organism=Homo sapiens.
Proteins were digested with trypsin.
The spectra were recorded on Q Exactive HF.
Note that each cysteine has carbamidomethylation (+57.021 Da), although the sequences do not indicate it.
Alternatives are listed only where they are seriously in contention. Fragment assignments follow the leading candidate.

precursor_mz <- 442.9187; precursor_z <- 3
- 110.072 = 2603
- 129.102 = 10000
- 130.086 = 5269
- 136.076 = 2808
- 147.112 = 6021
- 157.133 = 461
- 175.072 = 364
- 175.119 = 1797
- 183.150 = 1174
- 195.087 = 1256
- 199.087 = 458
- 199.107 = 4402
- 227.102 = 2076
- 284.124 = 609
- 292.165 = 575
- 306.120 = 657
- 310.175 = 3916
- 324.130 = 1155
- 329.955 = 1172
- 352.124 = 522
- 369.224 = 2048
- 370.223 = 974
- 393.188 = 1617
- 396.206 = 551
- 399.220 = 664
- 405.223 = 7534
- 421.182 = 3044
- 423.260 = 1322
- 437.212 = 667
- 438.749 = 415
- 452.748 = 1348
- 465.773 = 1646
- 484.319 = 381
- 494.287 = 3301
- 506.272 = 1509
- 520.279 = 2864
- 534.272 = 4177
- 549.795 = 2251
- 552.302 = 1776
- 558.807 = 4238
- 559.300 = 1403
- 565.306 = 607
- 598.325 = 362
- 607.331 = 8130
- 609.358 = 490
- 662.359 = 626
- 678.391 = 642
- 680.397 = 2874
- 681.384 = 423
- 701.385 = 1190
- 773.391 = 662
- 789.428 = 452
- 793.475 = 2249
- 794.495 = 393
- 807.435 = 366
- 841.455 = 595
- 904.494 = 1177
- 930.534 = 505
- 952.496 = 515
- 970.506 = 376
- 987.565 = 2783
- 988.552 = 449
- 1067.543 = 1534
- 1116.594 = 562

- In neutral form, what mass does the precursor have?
  1325.734 Da, found by subtracting 1.00728 from the m/z and multiplying the difference by 3.

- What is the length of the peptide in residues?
  Residues: 11.

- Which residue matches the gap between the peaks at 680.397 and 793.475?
  Delta = 113.078; match: leucine or isoleucine (L/I) (residue mass 113.084).

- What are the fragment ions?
  129.102 y_1-18 | 607.331 y_10^2+ | 405.223 y_10^3+ | 147.112 y_1 | 130.086 y_1-17 | 199.107 internal-PE-28 | 558.807 y_9^2+ | 534.272 b_5 | 310.175 y_2 | 494.287 y_8^2+ | 421.182 internal-PEGH | 680.397 y_5 | 136.076 imm Y | 987.565 y_8 | 110.072 imm H | 549.795 y_9-18^2+ | 793.475 y_6 | 227.102 internal-PE | 552.302 y_4 | 465.773 y_7^2+ | 506.272 a_5 | 452.748 b_8^2+ | 423.260 y_3 | 195.087 internal-GH | 904.494 b_8 | 183.150 a_2 | 324.130 internal-EGH | 437.212 internal-EGHL | 306.120 internal-EGH-18 | 662.359 internal-PEGHLK | 284.124 internal-PEG | 292.165 y_2-18 | 1116.594 y_9 | 930.534 y_7 | 598.325 y_10-18^2+

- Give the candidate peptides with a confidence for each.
  LPEGHLKELYK
Match probability: 0.99